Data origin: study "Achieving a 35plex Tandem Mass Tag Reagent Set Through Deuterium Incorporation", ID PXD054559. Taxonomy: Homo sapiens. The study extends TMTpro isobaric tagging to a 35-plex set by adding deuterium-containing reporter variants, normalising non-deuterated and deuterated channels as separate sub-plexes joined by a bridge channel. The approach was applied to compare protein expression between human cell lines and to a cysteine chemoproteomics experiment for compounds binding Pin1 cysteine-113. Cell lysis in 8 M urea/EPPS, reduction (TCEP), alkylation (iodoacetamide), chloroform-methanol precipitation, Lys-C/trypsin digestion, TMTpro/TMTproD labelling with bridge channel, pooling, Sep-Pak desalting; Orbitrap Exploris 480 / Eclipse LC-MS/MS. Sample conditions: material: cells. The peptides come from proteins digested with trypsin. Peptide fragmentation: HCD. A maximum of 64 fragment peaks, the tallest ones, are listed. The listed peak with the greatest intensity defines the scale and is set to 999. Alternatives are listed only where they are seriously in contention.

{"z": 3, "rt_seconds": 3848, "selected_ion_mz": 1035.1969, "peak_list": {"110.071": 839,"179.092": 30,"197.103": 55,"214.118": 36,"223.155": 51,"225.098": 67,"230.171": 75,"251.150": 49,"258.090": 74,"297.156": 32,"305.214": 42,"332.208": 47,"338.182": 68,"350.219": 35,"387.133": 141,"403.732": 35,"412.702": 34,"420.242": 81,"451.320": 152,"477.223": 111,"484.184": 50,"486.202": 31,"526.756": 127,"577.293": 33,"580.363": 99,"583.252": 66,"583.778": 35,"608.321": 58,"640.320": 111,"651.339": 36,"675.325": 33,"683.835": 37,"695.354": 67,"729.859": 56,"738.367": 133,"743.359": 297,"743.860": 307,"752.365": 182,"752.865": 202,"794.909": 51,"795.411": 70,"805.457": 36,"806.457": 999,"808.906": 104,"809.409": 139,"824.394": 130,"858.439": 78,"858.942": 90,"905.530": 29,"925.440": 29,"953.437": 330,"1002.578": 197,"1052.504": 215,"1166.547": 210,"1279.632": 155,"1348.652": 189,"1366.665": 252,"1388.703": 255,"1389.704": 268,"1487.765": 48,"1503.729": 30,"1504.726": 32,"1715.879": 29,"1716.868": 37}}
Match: [TMTpro]-DTSSEEVNLSHIVPC[Carbamidomethyl]EPVPEEK[TMTpro]
Estimated confidence: high, 99%
Calculated mass: 3102.5676 Da
Marked peaks: 110.071 is imm(H), 197.103 is internal-SH-CO, 214.118 is internal-VN, 223.155 is internal-HI-CO, 225.098 is internal-SH, 251.150 is internal-HI, 258.090 is internal-PC[Carbamidomethyl], 305.214 is intact tag, 338.182 is internal-LSH, 350.219 is internal-HIV, 387.133 is internal-PC[Carbamidomethyl]E, 403.732 is y4^2, 420.242 is b1, 451.320 is y1, 484.184 is internal-PC[Carbamidomethyl]EP, 486.202 is internal-VPC[Carbamidomethyl]E, 580.363 is y2, 583.252 is internal-PC[Carbamidomethyl]EPV, 608.321 is b3, 695.354 is b4, 743.359 is b11-H2O^2, 743.860 is b11-H2O^2 13C, 752.365 is b11^2, 752.865 is b11^2 13C, 806.457 is y4, 808.906 is b12^2, 809.409 is b12^2 13C, 824.394 is b5, 858.439 is b13^2, 858.942 is b13^2 13C, 905.530 is y5, 925.440 is a6, 953.437 is b6, 1002.578 is y6, 1052.504 is b7, 1166.547 is b8, 1279.632 is b9, 1348.652 is b10-H2O, 1366.665 is b10, 1388.703 is y9, 1389.704 is y9 13C, 1487.765 is y10, 1503.729 is b11, 1504.726 is b11 13C, 1715.879 is b13, 1716.868 is b13 13C